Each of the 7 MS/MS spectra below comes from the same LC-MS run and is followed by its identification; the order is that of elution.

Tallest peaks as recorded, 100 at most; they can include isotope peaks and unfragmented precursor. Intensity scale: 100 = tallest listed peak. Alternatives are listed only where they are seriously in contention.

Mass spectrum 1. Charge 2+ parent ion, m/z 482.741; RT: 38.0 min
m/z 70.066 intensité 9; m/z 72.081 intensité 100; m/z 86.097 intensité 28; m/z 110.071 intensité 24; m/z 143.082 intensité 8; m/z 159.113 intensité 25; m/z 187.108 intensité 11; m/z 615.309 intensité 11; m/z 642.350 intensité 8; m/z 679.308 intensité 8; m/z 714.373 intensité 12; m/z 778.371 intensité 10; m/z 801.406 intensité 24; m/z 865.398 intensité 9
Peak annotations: 679.308 is y5+ | 778.371 is y6+ | 865.398 is y7+ | 187.108 is b2+ | 615.309 is y5-CH4SO+ | 801.406 is y7-CH4SO+ | 159.113 is a2+ | 72.081 is imm(V)
Rank 1: VSVEEM[Oxidation]VR - highly likely, 90%

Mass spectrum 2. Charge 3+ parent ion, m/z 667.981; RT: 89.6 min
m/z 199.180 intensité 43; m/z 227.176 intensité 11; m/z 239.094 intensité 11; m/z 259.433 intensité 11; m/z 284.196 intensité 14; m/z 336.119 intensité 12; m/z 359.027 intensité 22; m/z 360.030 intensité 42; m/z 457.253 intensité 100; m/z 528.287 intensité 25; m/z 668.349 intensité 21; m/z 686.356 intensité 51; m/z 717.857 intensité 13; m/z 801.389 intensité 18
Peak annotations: 457.253 is y4+ | 528.287 is y5+ | 686.356 is y7+ | 801.389 is y8+ | 227.176 is b2+ | 284.196 is b3+ | 199.180 is a2+ | 336.119 is int. GYD
Rank 1: LIGYDFTNGGYDGTAPANR - highly likely, 90%

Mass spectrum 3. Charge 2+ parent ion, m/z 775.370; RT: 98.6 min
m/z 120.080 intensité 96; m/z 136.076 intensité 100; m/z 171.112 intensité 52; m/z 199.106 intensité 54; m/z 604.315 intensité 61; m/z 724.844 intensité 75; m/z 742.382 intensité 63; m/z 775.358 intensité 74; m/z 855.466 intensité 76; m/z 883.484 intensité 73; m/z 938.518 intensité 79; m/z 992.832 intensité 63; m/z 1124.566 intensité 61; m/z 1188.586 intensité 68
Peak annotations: 742.382 is y5+ | 855.466 is y6+ | 724.844 is y11++ | 199.106 is b2+ | 1124.566 is y9-CH4SO+ | 171.112 is a2+ | 136.076 is imm(Y)
Rank 1: TPYGEM[Oxidation]LQYYLR - highly likely, 90%

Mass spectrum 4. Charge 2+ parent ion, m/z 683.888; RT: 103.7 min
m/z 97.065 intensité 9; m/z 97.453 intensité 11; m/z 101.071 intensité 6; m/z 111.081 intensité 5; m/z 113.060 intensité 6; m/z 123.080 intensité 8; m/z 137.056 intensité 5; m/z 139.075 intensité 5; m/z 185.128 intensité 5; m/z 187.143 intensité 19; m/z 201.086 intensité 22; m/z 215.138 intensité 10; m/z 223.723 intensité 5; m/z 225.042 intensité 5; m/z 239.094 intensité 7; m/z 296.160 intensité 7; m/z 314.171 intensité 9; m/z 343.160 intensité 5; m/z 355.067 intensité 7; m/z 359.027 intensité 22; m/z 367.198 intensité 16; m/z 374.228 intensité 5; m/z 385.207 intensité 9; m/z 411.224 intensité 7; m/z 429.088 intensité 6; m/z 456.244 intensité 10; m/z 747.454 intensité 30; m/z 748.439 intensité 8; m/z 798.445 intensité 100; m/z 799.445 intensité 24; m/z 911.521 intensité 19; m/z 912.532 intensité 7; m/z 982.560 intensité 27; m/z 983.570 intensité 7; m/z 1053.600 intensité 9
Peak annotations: 798.445 is y8+ | 911.521 is y9+ | 982.560 is y10+ | 1053.600 is y11+ | 201.086 is b2+ | 314.171 is b3+ | 385.207 is b4+ | 456.244 is b5+ | 296.160 is b3-H2O+ | 367.198 is b4-H2O+ | 185.128 is int. AL | 411.224 is int. LPAE | 799.445 is y8+ 13C | 912.532 is y9+ 13C | 983.570 is y10+ 13C
Rank 1: EALAALPAELAAAR - highly likely, 90%

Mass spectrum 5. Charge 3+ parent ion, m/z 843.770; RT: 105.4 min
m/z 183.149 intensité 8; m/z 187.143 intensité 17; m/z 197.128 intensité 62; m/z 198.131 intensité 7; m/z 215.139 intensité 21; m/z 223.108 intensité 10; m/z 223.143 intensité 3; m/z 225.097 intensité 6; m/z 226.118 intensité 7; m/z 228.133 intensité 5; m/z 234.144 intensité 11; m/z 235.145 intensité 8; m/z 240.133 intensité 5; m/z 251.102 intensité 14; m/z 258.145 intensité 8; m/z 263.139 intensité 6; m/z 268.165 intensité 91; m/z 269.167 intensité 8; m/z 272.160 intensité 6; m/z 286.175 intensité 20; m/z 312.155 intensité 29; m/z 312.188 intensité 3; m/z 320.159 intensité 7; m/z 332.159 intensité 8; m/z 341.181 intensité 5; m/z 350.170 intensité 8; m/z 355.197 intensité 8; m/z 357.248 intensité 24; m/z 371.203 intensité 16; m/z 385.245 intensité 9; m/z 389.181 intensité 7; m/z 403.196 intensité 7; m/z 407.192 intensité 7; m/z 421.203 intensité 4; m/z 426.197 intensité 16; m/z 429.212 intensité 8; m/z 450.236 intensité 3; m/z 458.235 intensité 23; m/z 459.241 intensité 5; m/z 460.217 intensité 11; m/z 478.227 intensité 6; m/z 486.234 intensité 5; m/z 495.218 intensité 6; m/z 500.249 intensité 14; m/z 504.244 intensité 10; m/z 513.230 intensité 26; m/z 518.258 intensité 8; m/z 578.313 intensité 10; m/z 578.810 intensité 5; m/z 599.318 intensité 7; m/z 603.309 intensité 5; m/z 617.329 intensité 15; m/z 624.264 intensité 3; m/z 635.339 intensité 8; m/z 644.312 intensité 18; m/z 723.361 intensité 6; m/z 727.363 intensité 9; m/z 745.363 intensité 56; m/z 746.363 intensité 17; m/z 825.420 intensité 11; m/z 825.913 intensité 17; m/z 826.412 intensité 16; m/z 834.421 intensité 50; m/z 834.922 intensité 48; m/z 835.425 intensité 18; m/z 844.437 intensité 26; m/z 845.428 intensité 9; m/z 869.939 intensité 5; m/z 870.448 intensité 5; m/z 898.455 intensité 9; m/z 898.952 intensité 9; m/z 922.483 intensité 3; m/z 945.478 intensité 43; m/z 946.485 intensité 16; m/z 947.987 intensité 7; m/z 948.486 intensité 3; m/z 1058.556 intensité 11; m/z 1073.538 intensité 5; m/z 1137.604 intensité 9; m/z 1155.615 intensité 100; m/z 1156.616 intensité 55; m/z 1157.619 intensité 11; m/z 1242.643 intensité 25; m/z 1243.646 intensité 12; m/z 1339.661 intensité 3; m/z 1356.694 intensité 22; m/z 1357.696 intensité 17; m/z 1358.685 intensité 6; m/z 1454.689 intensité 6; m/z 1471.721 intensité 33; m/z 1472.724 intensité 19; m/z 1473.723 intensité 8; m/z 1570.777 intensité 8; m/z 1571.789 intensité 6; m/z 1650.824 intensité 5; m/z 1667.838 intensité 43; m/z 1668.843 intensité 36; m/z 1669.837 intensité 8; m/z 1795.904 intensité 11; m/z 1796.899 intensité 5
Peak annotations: 234.144 is y2+ | 371.203 is y3+ | 458.235 is y4+ | 644.312 is y5+ | 745.363 is y6+ | 945.478 is y8+ | 1058.556 is y9+ | 1155.615 is y10+ | 578.313 is y10++ | 1242.643 is y11+ | 1356.694 is y12+ | 1570.777 is y14+ | 1667.838 is y15+ | 834.421 is y15++ | 869.939 is y16++ | 1795.904 is y17+ | 898.455 is y17++ | 947.987 is y18++ | 215.139 is b2+ | 286.175 is b3+ | 385.245 is b4+ | 635.339 is b6+ | 1471.721 is b15+ | 1137.604 is y10-H2O+ | 1339.661 is y12-NH3+ | 1650.824 is y15-NH3+ | 825.420 is y15-H2O++ | 825.913 is y15-NH3++ | 197.128 is b2-H2O+ | 268.165 is b3-H2O+ | 617.329 is b6-H2O+ | 187.143 is a2+ | 357.248 is a4+ | 223.108 is int. SY-CO | 225.097 is int. SH | 226.118 is int. GAP | 228.133 is int. VGA | 235.145 is int. YV-CO | 240.133 is int. AVS-H2O | 251.102 is int. SY | 258.145 is int. AVS | 263.139 is int. YV | 272.160 is int. TAV | 312.155 is int. PVD | 320.159 is int. YVG | 332.159 is int. VSY-H2O | 350.170 is int. VSY | 407.192 is int. SYVG | 426.197 is int. PVDN | 513.230 is int. PVDNS | 198.131 is b2-H2O+ 13C | 269.167 is b3-H2O+ 13C | 459.241 is y4+ 13C | 578.810 is y10++ 13C | 746.363 is y6+ 13C | 826.412 is y15-NH3++ 13C | 834.922 is y15++ 13C | 835.425 is y15++ 13C2 | 870.448 is y16++ 13C | 898.952 is y17++ 13C | 946.485 is y8+ 13C | 948.486 is y18++ 13C | 1156.616 is y10+ 13C | 1157.619 is y10+ 13C2 | 1243.646 is y11+ 13C | 1357.696 is y12+ 13C | 1472.724 is b15+ 13C | 1473.723 is b15+ 13C2 | 1571.789 is y14+ 13C | 1668.843 is y15+ 13C | 1669.837 is y15+ 13C2 | 1796.899 is y17+ 13C
Rank 1: LTAVSYVGAPVDNSPITVTWSHSK - almost certain, 99%

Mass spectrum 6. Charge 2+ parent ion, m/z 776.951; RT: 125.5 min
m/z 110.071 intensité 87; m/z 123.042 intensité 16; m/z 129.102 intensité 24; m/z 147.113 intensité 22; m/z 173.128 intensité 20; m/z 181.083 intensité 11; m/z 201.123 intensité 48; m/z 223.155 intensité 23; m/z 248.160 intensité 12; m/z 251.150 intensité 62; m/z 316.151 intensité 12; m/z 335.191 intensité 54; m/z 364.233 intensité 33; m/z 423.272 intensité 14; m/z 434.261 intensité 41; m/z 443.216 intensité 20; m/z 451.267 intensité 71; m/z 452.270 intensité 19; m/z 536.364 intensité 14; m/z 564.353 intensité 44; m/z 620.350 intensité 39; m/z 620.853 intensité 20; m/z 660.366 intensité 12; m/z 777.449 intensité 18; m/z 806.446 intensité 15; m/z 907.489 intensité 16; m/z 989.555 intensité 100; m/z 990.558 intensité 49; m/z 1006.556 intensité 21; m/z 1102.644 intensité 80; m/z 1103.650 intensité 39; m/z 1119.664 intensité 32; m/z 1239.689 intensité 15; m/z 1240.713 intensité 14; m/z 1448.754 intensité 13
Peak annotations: 147.113 is y1+ | 248.160 is y2+ | 335.191 is y3+ | 434.261 is y4+ | 989.555 is y9+ | 1102.644 is y10+ | 1239.689 is y11+ | 620.350 is y11++ | 201.123 is b2+ | 451.267 is b4+ | 564.353 is b5+ | 907.489 is b8+ | 1006.556 is b9+ | 129.102 is y1-H2O+ | 173.128 is a2+ | 423.272 is a4+ | 223.155 is int. IH-CO | 251.150 is int. IH | 364.233 is int. IIH | 443.216 is int. IDDV | 110.071 is imm(H) | 452.270 is b4+ 13C | 620.853 is y11++ 13C | 990.558 is y9+ 13C | 1103.650 is y10+ 13C
Rank 1: SIIHIIDDVIVSTK - almost certain, 99%

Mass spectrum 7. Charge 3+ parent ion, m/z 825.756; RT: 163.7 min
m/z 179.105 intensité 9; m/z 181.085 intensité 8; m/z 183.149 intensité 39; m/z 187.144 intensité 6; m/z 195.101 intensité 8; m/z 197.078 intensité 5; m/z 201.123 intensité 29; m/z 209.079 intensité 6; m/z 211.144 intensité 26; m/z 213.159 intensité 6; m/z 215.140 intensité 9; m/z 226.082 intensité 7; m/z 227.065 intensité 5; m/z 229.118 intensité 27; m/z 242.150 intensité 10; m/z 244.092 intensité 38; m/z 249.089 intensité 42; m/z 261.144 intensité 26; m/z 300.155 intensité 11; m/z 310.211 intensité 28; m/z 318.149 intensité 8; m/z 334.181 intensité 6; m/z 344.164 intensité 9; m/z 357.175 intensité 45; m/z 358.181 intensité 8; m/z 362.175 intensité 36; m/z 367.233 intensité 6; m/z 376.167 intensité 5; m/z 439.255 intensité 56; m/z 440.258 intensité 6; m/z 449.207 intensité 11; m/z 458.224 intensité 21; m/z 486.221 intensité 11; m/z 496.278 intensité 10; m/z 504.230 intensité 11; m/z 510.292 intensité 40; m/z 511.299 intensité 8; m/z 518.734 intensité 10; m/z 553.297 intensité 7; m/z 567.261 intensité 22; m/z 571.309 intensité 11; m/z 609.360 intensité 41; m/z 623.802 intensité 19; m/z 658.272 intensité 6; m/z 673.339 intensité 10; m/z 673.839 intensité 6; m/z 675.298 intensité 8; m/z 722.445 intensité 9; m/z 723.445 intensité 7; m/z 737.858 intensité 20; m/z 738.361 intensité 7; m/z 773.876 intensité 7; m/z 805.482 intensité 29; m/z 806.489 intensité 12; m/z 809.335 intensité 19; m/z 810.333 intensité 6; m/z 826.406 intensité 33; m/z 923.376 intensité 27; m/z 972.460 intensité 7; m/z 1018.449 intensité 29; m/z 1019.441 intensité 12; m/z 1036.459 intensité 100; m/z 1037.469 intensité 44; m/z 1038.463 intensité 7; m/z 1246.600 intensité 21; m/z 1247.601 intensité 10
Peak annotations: 261.144 is y2+ | 376.167 is y3+ | 504.230 is y4+ | 249.089 is b2+ | 362.175 is b3+ | 449.207 is b4+ | 809.335 is b8+ | 923.376 is b9+ | 1036.459 is b10+ | 1246.600 is b12+ | 486.221 is y4-H2O+ | 344.164 is b3-H2O+ | 972.460 is b10-CH4SO+ | 1018.449 is b10-H2O+ | 334.181 is a3+ | 300.155 is int. VEA | 310.211 is int. PIV | 357.175 is int. LQD | 439.255 is int. PIVE | 458.224 is int. TLQD | 510.292 is int. PIVEA | 609.360 is int. PIVEAV | 358.181 is int. LQD 13C | 440.258 is int. PIVE 13C | 511.299 is int. PIVEA 13C | 810.333 is b8+ 13C | 1037.469 is b10+ 13C | 1038.463 is b10+ 13C2 | 1247.601 is b12+ 13C
Rank 1: M[Oxidation]TISTGSDNLPIVEAVLTLQDLE - highly likely, 90%

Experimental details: Sample organism: Chlamydomonas reinhardtii. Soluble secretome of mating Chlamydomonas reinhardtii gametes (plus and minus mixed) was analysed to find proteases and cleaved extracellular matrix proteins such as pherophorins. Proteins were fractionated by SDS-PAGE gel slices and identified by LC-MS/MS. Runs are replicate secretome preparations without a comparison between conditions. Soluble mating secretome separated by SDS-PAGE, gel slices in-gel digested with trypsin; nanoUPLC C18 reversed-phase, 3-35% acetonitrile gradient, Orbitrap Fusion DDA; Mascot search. The sample: material: soluble secretome of mating gametes; extract: SDS-PAGE gel slice, tryptic digest. The digestion used trypsin. Recorded on Orbitrap Fusion.